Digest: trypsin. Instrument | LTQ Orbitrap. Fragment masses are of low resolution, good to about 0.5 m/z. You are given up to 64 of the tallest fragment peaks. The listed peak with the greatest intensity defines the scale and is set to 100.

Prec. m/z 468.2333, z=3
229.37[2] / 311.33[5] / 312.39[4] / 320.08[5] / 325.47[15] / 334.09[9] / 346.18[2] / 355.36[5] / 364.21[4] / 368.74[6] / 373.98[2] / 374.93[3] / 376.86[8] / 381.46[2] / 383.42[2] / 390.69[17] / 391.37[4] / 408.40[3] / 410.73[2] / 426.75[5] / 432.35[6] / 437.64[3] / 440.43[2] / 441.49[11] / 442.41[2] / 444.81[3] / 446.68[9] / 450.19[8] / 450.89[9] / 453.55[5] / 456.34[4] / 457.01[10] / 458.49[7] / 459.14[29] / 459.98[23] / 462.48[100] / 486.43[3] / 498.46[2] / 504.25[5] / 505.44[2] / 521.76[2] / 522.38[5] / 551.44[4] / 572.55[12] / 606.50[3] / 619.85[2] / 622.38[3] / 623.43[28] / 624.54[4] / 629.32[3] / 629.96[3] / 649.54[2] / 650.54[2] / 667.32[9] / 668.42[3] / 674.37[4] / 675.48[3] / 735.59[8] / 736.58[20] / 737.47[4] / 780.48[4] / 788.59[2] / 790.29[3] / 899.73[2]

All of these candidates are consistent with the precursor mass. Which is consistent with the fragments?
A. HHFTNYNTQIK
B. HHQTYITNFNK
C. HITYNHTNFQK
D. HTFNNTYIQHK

Option B: HHQTYITNFNK. Ion matches (b and y): 3 for A, 15 for B, 3 for C and 0 for D.

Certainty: 99%
Matched peaks: b5-18(2+) (325.47); b5(2+) (334.09); b6(2+) (390.69); y3 (408.40); b7(2+) or y7-18(2+) (441.49); y7(2+) (450.19); p-18(3+) (462.48); y4 (522.38); y5 (623.43); y5 isotope (624.54); b5 (667.32); b5 isotope (668.42); y6 (736.58); y6 isotope (737.47); b6 (780.48)